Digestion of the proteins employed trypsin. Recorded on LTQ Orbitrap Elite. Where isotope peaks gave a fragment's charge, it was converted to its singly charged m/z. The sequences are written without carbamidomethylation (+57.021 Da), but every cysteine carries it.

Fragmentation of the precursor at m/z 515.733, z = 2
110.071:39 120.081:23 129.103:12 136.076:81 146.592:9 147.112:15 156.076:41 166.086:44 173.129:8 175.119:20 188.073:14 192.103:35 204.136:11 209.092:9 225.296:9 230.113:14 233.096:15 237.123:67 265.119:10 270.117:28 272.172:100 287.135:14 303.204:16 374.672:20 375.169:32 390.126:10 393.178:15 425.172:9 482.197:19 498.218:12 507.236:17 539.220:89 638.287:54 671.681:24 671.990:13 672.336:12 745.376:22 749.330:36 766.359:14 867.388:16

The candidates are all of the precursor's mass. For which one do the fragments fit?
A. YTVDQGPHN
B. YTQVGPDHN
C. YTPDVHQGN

B, namely YTQVGPDHN.

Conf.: 0.99
Matched peaks: 539.220 [y5]; 136.076 [Y immonium]; 237.123 [a2]; 638.287 [y6]; 110.071 [H immonium]; 749.330 [y7-NH3]; 375.169 [b3-H2O]; 270.117 [y2]; 374.672 [y7-H2O++]; 482.197 [y4]; 867.388 [y8]; 393.178 [b3]; 766.359 [y7]; 230.113 [int(TQ)]; 265.119 [b2]